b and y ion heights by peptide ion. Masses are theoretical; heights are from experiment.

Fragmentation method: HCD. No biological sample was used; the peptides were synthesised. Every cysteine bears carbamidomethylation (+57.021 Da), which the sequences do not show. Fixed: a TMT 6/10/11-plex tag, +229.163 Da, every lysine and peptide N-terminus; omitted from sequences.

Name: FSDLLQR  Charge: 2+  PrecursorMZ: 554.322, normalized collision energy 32
• 175.1190 [0.63] y1
• 303.1775 [0.05] y2
• 377.2386 [0.10] b1
• 464.2707 [0.05] b2
• 529.3456 [0.80] y4
• 579.2976 [1.00] b3
• 644.3726 [0.02] y5
• 692.3817 [0.51] b4
• 731.4046 [0.15] y6
• 805.4657 [0.41] b5
• 933.5243 [0.24] b6

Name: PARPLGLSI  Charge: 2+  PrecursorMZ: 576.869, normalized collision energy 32
• 132.1019 [0.15] y1
• 219.1339 [0.86] y2
• 326.2106 [0.02] b4(2+)
• 332.2180 [0.03] y3
• 382.7527 [0.13] b5(2+)
• 389.2395 [0.04] y4
• 398.2601 [0.07] b2
• 411.2634 [0.19] b6(2+)
• 467.8054 [0.56] b7(2+)
• 502.3235 [0.10] y5
• 511.3214 [1.00] b8(2+)
• 554.3612 [0.29] b3
• 599.3763 [0.22] y6
• 755.4774 [0.05] y7
• 764.4980 [0.04] b5
• 821.5195 [0.05] b6
• 826.5145 [0.08] y8
• 934.6036 [0.17] b7
• 1021.6356 [0.05] b8

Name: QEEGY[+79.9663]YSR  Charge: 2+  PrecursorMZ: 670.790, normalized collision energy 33
• 175.1190 [1.00] y1
• 262.1510 [0.15] y2
• 358.2288 [0.71] b1
• 425.2143 [0.17] y3
• 487.2714 [0.52] b2
• 673.3354 [0.35] b4
• 725.2654 [0.42] y5
• 854.3080 [0.25] y6
• 916.3651 [0.59] b5
• 983.3506 [0.30] y7
• 1079.4285 [0.37] b6
• 1166.4604 [0.41] b7

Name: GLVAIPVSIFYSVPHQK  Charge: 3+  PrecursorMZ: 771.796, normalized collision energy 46
• 287.1917 [0.06] b1
• 321.2003 [0.12] y3(2+)
• 369.7266 [0.02] y4(2+)
• 376.2757 [0.22] y1
• 400.2757 [0.19] b2
• 499.3441 [0.36] b3
• 504.3343 [0.34] y2
• 570.3813 [1.00] b4
• 641.3932 [0.13] y3
• 683.4653 [0.85] b5
• 738.4460 [0.28] y4
• 780.5181 [0.01] b6
• 879.5865 [0.04] b7
• 966.6185 [0.06] b8

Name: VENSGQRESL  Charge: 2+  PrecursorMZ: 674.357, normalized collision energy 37
• 132.1019 [0.22] y1
• 219.1339 [0.44] y2
• 329.2386 [1.00] b1
• 348.1765 [0.04] y3
• 458.2812 [0.81] b2
• 500.7723 [0.93] b7(2+)
• 504.2776 [0.15] y4
• 565.2936 [0.59] b8(2+)
• 572.3242 [0.63] b3
• 608.8096 [0.56] b9(2+)
• 632.3362 [0.07] y5
• 659.3562 [1.00] b4
• 689.3577 [0.26] y6
• 716.3776 [0.63] b5
• 776.3897 [0.30] y7
• 844.4362 [0.59] b6
• 890.4326 [0.63] y8
• 1019.4752 [0.89] y9

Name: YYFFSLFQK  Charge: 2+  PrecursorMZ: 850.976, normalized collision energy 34
• 376.2757 [0.85] y1
• 393.2336 [1.00] b1
• 504.3343 [0.68] y2
• 556.2969 [0.70] b2
• 651.4027 [0.79] y3
• 703.3653 [0.63] b3
• 764.4868 [0.37] y4
• 937.4657 [0.53] b5
• 998.5872 [0.68] y6
• 1050.5498 [0.37] b6
• 1145.6556 [0.50] y7
• 1197.6182 [0.36] b7
• 1308.7190 [0.59] y8
• 1325.6768 [0.18] b8

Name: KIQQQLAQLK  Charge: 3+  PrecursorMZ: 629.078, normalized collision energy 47
• 294.2177 [0.44] b1(2+)
• 350.7597 [0.29] b2(2+)
• 376.2757 [1.00] y1
• 414.7890 [0.73] b3(2+)
• 478.8183 [0.56] b4(2+)
• 489.3598 [0.56] y2
• 542.8476 [0.70] b5(2+)
• 587.4281 [0.51] b1
• 599.3896 [0.11] b6(2+)
• 617.4184 [0.26] y3
• 634.9082 [0.08] b7(2+)
• 688.4555 [0.36] y4
• 700.5121 [0.14] b2
• 801.5396 [0.16] y5
• 828.5707 [0.19] b3
• 929.5981 [0.09] y6
• 956.6293 [0.14] b4
• 1084.6879 [0.06] b5

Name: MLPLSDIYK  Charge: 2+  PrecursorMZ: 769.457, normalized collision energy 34
• 361.2107 [0.73] b1
• 376.2757 [0.23] y1
• 474.2948 [1.00] b2
• 532.8131 [0.05] y7(2+)
• 539.3391 [0.20] y2
• 571.3475 [0.03] b3
• 589.3552 [0.07] y8(2+)
• 652.4232 [0.38] y3
• 684.4316 [0.09] b4
• 767.4501 [0.11] y4
• 771.4636 [0.05] b5
• 854.4821 [0.18] y5
• 886.4905 [0.30] b6
• 967.5662 [0.06] y6
• 999.5746 [0.08] b7
• 1064.6189 [0.98] y7
• 1162.6379 [0.06] b8
• 1177.7030 [0.21] y8